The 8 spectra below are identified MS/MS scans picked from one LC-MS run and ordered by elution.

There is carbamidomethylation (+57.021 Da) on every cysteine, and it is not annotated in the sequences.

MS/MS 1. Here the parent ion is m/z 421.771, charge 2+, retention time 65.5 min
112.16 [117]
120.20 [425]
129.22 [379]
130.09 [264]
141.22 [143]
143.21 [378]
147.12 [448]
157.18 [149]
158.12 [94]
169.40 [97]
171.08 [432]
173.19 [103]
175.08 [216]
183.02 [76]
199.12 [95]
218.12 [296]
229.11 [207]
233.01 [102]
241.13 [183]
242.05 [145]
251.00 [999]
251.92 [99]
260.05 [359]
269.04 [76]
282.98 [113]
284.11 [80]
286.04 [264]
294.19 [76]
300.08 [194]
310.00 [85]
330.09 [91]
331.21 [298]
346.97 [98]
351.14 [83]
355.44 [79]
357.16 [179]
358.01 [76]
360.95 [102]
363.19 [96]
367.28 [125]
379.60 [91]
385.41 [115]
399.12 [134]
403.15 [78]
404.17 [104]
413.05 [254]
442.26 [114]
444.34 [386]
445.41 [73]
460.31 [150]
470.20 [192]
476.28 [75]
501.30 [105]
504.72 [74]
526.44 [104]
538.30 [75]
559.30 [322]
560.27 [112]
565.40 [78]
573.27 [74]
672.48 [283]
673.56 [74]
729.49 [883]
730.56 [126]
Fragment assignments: [(147.12, "y1 +K"), (260.05, "y2 +L"), (331.21, "y3 +A"), (444.34, "y4 +L"), (559.30, "y5 +D"), (672.48, "y6 +L"), (729.49, "y7 +G"), (171.08, "b2 +LG"), (399.12, "b4 +LD"), (565.40, "b6-H2O"), (143.21, "a2"), (413.05, "parent-H2O++"), (445.41, "y4 isotope"), (560.27, "y5 isotope"), (673.56, "y6 isotope"), (730.56, "y7 isotope")]
Sequences that fit:
1. LGLDLALK (confident)

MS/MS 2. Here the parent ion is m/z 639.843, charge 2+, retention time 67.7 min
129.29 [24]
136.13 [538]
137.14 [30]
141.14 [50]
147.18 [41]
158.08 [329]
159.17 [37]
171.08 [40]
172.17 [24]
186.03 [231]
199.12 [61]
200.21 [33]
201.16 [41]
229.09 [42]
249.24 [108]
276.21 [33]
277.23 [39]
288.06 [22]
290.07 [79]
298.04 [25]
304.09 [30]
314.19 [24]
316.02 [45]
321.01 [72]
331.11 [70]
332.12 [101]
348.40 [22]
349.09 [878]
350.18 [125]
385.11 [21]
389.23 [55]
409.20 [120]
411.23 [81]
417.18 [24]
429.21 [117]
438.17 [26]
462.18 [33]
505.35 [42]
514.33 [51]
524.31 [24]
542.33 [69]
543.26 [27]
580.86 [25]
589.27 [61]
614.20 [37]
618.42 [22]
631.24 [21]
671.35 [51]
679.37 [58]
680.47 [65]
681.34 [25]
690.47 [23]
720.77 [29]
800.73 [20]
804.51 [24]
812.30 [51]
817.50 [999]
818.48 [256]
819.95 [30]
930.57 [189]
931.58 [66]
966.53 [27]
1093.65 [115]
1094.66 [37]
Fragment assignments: [(147.18, "y1 +K"), (276.21, "y2 +E"), (389.23, "y3 +I"), (589.27, "y5 +SI"), (817.50, "y7 +PM"), (409.20, "y7++"), (930.57, "y8 +I"), (1093.65, "y9 +Y"), (186.03, "b2 +NA"), (349.09, "b3 +Y"), (462.18, "b4 +I"), (690.47, "b6 +PM"), (331.11, "b3-H2O"), (332.12, "b3-NH3"), (542.33, "b5-NH3"), (158.08, "a2"), (321.01, "a3"), (136.13, "immonium Y"), (350.18, "b3 isotope"), (543.26, "b5-NH3 isotope"), (818.48, "y7 isotope"), (931.58, "y8 isotope"), (1094.66, "y9 isotope")]
Sequences that fit:
1. NAYIPMSIIEK (confident)

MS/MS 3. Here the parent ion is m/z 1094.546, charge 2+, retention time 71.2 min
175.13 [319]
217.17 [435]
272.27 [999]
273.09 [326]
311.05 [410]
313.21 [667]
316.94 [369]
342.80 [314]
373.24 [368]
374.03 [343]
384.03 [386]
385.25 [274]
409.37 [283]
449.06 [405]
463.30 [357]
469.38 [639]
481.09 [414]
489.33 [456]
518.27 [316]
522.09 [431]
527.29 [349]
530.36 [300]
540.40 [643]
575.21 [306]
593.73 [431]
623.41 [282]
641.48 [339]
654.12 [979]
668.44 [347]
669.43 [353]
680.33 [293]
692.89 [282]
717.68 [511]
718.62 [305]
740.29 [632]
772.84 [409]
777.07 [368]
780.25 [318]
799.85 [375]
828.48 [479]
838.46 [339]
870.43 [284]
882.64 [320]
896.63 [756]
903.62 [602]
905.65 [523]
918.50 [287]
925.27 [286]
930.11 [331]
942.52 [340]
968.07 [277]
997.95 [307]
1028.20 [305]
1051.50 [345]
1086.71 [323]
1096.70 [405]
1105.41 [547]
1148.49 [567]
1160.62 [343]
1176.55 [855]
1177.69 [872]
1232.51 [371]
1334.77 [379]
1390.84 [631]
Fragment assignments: [(175.13, "y1 +R"), (272.27, "y2 +P"), (668.44, "y6"), (828.48, "y7 +C"), (942.52, "y8 +N"), (1105.41, "y9 +Y"), (1176.55, "y10 +A"), (925.27, "y8-NH3"), (540.40, "b7-H2O"), (530.36, "a7")]
Sequences that fit:
1. TGSGALAQLNVAYNCPDALPR (confident)

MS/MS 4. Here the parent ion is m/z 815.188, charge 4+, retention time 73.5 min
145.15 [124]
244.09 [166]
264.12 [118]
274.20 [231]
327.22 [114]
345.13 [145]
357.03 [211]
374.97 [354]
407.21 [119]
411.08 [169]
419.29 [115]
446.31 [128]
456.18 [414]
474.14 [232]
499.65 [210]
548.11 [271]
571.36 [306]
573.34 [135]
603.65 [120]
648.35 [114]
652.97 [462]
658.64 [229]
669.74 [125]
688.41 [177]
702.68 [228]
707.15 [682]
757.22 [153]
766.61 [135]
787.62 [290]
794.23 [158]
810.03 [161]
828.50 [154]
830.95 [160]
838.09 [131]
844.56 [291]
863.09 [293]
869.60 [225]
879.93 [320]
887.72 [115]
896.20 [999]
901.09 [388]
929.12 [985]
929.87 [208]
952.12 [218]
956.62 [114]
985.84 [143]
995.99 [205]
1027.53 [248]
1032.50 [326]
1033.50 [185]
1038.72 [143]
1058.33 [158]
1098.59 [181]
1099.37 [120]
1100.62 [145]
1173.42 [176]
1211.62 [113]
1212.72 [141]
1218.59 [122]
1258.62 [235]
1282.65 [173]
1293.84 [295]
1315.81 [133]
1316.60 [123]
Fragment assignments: [(345.13, "y3 +PTK"), (571.36, "y5 +PE"), (828.50, "y8 +DAA"), (956.62, "y9 +Q"), (1027.53, "y10 +A"), (1098.59, "y11 +A"), (1211.62, "y12 +L"), (1282.65, "y13 +A"), (901.09, "y18++"), (652.97, "y19+++ +R"), (1173.42, "y22++ +QFL"), (1258.62, "y24++ +GI"), (1293.84, "y25++ +A"), (863.09, "y25+++"), (896.20, "y26+++ +V"), (1038.72, "y30+++"), (145.15, "b2 +SG"), (274.20, "b3 +E"), (374.97, "b4 +T"), (573.34, "b6 +VV"), (327.22, "y3-H2O"), (357.03, "b4-H2O or y7++"), (456.18, "b5-H2O or y4-H2O"), (474.14, "y4 or b5"), (929.12, "y27+++ or b28+++")]
Sequences that fit:
1. SGETVVVAGIQFLRPGQHVALAAQDAAPEPTK (confident)

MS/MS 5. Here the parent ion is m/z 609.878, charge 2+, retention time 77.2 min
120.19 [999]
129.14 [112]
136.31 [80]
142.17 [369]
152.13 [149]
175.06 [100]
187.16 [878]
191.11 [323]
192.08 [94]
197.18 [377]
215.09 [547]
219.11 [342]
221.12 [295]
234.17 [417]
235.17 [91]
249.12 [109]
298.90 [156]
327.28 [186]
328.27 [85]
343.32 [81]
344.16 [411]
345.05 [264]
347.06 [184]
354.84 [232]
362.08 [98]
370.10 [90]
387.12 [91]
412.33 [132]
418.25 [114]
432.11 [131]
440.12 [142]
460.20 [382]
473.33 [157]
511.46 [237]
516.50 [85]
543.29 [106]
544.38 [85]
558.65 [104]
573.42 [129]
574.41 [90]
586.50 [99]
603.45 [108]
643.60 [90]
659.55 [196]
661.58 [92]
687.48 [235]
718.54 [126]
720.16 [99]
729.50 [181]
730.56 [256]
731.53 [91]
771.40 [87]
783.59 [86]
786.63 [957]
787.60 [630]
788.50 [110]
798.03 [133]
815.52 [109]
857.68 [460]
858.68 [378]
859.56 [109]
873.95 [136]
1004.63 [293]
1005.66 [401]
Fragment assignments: [(234.17, "y2 +SK"), (347.06, "y3 +I"), (460.20, "y4 +L"), (573.42, "y5 +I"), (729.50, "y7 +GV"), (786.63, "y8 +G"), (857.68, "y9 +A"), (1004.63, "y10 +F"), (215.09, "b2 +LT"), (362.08, "b3 +F"), (129.14, "y1-H2O"), (197.18, "b2-H2O"), (344.16, "b3-H2O"), (187.16, "a2"), (120.19, "immonium F"), (787.60, "y8 isotope")]
Sequences that fit:
1. LTFAGGVILISK (confident)

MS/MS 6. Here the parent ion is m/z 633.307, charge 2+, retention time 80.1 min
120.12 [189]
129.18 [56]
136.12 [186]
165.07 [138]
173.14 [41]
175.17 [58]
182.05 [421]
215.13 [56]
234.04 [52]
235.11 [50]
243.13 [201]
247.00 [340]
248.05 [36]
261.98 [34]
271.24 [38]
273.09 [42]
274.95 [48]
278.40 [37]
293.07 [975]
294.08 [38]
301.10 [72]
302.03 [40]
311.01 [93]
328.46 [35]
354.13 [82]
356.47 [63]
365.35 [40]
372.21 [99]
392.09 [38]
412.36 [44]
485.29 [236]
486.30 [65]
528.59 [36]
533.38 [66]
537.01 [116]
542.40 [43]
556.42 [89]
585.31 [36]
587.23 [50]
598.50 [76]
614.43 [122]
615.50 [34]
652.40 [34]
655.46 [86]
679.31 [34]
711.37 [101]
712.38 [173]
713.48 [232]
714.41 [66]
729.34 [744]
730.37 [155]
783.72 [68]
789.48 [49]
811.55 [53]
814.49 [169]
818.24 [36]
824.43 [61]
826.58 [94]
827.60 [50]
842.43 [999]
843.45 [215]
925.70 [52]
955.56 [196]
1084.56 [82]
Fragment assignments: [(182.05, "y1 +Y"), (311.01, "y2 +E"), (652.40, "y5 +DII"), (301.10, "b2 +HY"), (372.21, "b3 +A"), (485.29, "b4 +L"), (614.43, "b5 +E"), (729.34, "b6 +D"), (842.43, "b7 +I"), (955.56, "b8 +I"), (1084.56, "b9 +E"), (165.07, "y1-NH3"), (293.07, "y2-H2O"), (354.13, "b3-H2O"), (711.37, "b6-H2O"), (824.43, "b7-H2O"), (273.09, "a2"), (136.12, "immonium Y"), (486.30, "b4 isotope"), (615.50, "b5 isotope"), (730.37, "b6 isotope"), (843.45, "b7 isotope")]
Sequences that fit:
1. HYALEDIIEY (confident)

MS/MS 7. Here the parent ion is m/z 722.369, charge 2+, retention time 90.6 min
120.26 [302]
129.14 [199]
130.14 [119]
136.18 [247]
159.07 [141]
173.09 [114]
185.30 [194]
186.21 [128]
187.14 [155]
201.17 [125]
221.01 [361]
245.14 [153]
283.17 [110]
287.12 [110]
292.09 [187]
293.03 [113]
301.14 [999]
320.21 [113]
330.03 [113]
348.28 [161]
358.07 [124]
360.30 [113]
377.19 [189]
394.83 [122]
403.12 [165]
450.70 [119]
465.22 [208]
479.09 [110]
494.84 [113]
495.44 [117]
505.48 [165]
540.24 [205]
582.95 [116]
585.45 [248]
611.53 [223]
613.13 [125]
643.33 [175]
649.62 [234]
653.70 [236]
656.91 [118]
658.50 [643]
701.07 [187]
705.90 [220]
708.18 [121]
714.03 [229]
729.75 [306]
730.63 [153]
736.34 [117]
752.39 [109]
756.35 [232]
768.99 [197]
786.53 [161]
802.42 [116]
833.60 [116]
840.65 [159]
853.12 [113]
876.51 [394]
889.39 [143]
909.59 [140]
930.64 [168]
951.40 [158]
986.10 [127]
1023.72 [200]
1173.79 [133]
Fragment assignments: [(301.14, "y3 +PGK"), (658.50, "y6 +PLF"), (729.75, "y7 +A"), (876.51, "y8 +F"), (1023.72, "y9 +F"), (221.01, "b2 +YG"), (292.09, "b3 +A"), (786.53, "b7"), (129.14, "y1-H2O"), (187.14, "y2-NH3"), (283.17, "y3-H2O"), (403.12, "b4-H2O"), (540.24, "a5"), (120.26, "immonium F"), (730.63, "y7 isotope")]
Sequences that fit:
1. YGAEFFAPLFPGK (confident)

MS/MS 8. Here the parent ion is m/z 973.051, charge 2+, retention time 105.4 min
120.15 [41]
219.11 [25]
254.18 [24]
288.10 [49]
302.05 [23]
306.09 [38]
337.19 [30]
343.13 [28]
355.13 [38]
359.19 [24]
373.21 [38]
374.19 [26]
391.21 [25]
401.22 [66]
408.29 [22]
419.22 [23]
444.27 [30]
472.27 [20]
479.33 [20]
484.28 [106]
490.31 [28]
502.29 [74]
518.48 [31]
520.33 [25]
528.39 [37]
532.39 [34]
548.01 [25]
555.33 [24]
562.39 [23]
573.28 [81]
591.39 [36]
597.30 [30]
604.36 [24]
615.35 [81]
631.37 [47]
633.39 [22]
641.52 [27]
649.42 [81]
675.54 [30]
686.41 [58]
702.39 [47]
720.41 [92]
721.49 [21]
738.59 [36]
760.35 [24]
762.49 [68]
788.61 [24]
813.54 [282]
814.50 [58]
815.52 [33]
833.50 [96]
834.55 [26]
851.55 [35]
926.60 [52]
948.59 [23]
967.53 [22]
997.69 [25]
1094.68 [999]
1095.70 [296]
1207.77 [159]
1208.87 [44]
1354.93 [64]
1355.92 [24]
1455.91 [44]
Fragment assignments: [(532.39, "y5"), (813.54, "y8 +PLA"), (926.60, "y9 +L"), (997.69, "y10 +A"), (1094.68, "y11 +P"), (548.01, "y11++"), (1207.77, "y12 +L"), (604.36, "y12++"), (1354.93, "y13 +F"), (1455.91, "y14 +T"), (219.11, "b2 +FA"), (306.09, "b3 +S"), (419.22, "b4 +L"), (490.31, "b5 +A"), (591.39, "b6 +T"), (851.55, "b8 +FL"), (948.59, "b9 +P"), (288.10, "b3-H2O"), (401.22, "b4-H2O"), (472.27, "b5-H2O"), (573.28, "b6-H2O"), (720.41, "b7-H2O"), (833.50, "b8-H2O"), (391.21, "a4"), (721.49, "b7-H2O isotope"), (814.50, "y8 isotope"), (834.55, "b8-H2O isotope"), (1095.70, "y11 isotope"), (1208.87, "y12 isotope"), (1355.92, "y13 isotope")]
Sequences that fit:
1. FASLATFLPALPLAGAQTR (confident)

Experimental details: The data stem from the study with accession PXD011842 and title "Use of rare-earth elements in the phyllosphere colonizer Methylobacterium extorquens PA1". Taxon: Methylorubrum extorquens PA1. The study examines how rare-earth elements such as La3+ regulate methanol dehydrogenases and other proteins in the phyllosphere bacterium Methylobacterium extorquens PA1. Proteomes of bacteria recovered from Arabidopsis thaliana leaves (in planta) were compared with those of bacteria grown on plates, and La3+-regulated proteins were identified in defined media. The sample: strain: PA1; material: bacterial cells. Enzymatic digestion was performed using trypsin. Recorded with HCD fragmentation (instrument: Orbitrap Fusion). Low-resolution MS/MS; allow 0.5 m/z on fragment masses.